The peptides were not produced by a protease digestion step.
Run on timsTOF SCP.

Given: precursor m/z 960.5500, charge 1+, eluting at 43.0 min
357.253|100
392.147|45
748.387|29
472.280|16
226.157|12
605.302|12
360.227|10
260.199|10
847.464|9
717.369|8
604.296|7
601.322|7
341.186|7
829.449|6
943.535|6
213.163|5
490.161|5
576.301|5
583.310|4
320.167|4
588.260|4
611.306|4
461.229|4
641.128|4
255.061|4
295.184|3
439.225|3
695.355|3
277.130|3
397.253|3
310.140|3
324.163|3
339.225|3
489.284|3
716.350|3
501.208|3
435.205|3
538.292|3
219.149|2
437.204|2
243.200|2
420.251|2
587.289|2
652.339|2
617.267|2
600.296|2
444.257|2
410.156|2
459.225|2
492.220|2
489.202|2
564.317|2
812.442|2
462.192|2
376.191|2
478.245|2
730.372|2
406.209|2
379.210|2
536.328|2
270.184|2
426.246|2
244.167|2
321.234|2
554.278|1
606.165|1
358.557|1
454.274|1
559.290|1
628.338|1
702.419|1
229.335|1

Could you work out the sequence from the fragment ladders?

A precursor at m/z 960.5500 with charge 1+ means a neutral mass of 959.543 Da.

y series, C-terminal residue first, counted from water plus a proton (19.018):
y2 260.199: +241.181 = a gap (could be K + L/I, in either order)
y3 357.253: +97.054 = P
y4 472.280: +115.027 = D
y5 601.322: +129.042 = E
y6 748.387: +147.065 = F
y7 847.464: +99.077 = V
Between the last y ion and the whole peptide (MH+): 113.09 = L/I

b-ion series, N-terminus onward, starting at 1.007 (a proton):
b2 213.163: +212.156 = a gap (could be L/I + V, in either order)
b3 360.227: +147.064 = F
b4 489.284: +129.057 = E
b5 604.296: +115.012 = D
b7 829.449: +225.153 = a gap (could be K + P, in either order)
How far from the last b ion to MH+ minus water? 113.09 = L/I

Between the cleavages of b 829.449 and y 260.199, by the precursor mass: 128.09 = K

The matching peptide is IVFEDPKI; 959.533 Da is its calculated mass. The ladders do not distinguish L from I.

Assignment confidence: 99%
Peak annotations: b2 (213.16), internal PK (226.16), y2 (260.20), internal DPK (341.19), y3 (357.25), b3 (360.23), internal VFE (376.19), internal FED (392.15), y4-H2O (454.27), y4 (472.28), internal FEDP (489.20), b4 (489.28), a5 (576.30), y5-H2O (583.31), y5 (601.32), b5 (604.30), y6-H2O (730.37), y6 (748.39), b7 (829.45), y7 (847.46), precursor-NH3 (943.54)